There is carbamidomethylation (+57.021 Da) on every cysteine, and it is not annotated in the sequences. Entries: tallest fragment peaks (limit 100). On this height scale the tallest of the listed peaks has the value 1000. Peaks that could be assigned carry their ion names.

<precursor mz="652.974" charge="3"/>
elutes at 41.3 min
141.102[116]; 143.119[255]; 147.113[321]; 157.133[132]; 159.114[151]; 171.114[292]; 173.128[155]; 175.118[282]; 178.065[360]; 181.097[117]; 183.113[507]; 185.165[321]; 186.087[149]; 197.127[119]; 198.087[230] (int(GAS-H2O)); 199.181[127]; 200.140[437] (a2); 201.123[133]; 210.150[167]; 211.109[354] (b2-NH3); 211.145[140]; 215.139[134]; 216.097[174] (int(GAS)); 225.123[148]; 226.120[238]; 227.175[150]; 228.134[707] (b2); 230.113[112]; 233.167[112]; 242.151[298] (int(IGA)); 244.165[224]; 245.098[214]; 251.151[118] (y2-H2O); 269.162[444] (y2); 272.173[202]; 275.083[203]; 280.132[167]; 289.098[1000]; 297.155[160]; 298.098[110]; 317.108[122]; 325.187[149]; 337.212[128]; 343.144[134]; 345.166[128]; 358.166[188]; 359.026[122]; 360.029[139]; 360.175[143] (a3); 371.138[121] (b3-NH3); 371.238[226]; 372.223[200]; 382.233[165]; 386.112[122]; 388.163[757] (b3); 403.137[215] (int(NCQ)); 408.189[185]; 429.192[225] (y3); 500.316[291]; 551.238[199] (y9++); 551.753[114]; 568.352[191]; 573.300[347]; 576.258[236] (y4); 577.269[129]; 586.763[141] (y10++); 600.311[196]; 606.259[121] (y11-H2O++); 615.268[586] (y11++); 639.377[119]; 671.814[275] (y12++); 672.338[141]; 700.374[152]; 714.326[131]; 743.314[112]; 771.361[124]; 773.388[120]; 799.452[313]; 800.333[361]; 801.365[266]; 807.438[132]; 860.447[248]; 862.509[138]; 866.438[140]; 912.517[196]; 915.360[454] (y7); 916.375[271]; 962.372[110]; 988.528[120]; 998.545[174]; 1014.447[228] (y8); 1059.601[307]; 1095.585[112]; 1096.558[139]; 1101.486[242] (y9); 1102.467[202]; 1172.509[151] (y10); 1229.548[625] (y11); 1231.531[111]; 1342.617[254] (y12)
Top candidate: LNCQVIGASVDSHFCHL
Match probability: 99%
Alternative assignments: n/a
Modified residues: only the fixed ones; Chemical formula: C83H129N25O26S2; Calculated mass: 1955.8982 Da; Share of listed intensity explained: 35%; Cleavages seen: 11 of 16; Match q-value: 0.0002; Protein match: Peroxiredoxin-1 (PRDX1, Q06830); Protein's organism: Homo sapiens; Neutral mass: 1955.900 Da; Specificity: one end was not made by the enzyme; Residues whose order the peaks leave open: L1-N2, Q4-V5, D11-H13, H16-L17

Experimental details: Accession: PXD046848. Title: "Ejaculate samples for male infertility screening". Sample: Homo sapiens. Recorded for this sample: material: seminal plasma; clinical group: healthy normozoospermic fertile. Protease used: trypsin. Instrument = Q Exactive HF.